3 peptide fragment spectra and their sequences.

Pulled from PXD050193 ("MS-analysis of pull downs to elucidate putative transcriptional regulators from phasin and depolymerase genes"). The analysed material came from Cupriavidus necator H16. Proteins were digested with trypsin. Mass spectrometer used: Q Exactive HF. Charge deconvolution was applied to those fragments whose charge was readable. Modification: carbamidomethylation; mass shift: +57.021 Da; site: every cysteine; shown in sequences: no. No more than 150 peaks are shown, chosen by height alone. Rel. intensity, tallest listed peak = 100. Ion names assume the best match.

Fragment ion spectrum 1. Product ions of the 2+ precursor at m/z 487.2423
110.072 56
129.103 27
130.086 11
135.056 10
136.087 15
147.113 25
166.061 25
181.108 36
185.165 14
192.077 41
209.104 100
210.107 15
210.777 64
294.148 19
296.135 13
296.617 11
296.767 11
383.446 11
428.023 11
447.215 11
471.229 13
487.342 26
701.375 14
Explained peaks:
mz,ion
147.113,y1 +K
294.148,y2 +M[Oxidation]
209.104,b2 +AH
296.135,b3 +S
129.103,y1-H2O
130.086,y1-NH3
181.108,a2
110.072,Imm-H
210.107,b2 isotope
Suggested sequence: AHSVADVM[Oxidation]K 99%
PTMs: oxidation on M8; Bonds covered: 4 of 8; Residues the ladder does not order: A1-H2, V4-V7

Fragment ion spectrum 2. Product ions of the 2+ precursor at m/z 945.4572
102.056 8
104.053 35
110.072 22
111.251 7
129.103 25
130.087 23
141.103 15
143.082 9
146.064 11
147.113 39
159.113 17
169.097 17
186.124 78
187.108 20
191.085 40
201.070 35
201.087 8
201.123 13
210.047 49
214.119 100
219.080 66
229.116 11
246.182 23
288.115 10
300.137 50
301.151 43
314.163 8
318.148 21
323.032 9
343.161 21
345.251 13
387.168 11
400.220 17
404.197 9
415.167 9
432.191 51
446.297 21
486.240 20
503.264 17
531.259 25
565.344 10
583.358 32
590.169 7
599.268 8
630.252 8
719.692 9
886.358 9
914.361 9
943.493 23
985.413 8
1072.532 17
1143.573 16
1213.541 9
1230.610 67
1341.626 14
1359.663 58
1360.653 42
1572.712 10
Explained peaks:
mz,ion
147.113,y1 +K
246.182,y2 +V
345.251,y3 +V
446.297,y4 +T
583.358,y5 +H
943.493,y8 +SSW
1072.532,y9 +E
1143.573,y10 +A
1230.610,y11 +S
1359.663,y12 +E
219.080,b2 +MS
318.148,b3 +V
432.191,b4 +N
531.259,b5 +V
129.103,y1-H2O
130.087,y1-NH3
565.344,y5-H2O
1341.626,y12-H2O
201.070,b2-H2O
300.137,b3-H2O
415.167,b4-NH3
191.085,a2
404.197,a4
503.264,a5
159.113,int(SV-CO)
169.097,int(SV-H2O)
186.124,int(VN-CO)
187.108,int(SV)
201.087,int(AE)
201.123,int(TV)
214.119,int(VN)
229.116,int(VE)
301.151,int(SVN)
343.161,int(NVE)
400.220,int(SVNV)
102.056,Imm-E
104.053,Imm-M
110.072,Imm-H
Suggested sequence: MSVNVESAESSWHTVVK 99%
PTMs: none; Bonds covered: 13 of 16; Residues the ladder does not order: M1-S2, S10-W12

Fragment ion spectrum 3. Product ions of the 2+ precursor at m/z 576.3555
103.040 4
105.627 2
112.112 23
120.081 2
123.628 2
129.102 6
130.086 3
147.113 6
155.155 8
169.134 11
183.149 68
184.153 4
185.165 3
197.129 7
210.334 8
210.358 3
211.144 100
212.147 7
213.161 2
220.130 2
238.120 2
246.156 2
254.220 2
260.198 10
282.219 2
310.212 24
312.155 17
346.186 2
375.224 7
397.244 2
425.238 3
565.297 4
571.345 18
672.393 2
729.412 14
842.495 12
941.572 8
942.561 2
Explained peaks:
mz,ion
147.113,y1 +K
260.198,y2 +L
842.495,y7
941.572,y8 +V
211.144,b2 +LP
310.212,b3 +V
129.102,y1-H2O
130.086,y1-NH3
183.149,a2
282.219,a3
169.134,int(PV-CO)
197.129,int(PV)
184.153,a2 isotope
212.147,b2 isotope
Suggested sequence: LPVPEKVELK 90%
PTMs: none; Bonds covered: 4 of 9; Residues the ladder does not order: L1-P2, P4-E8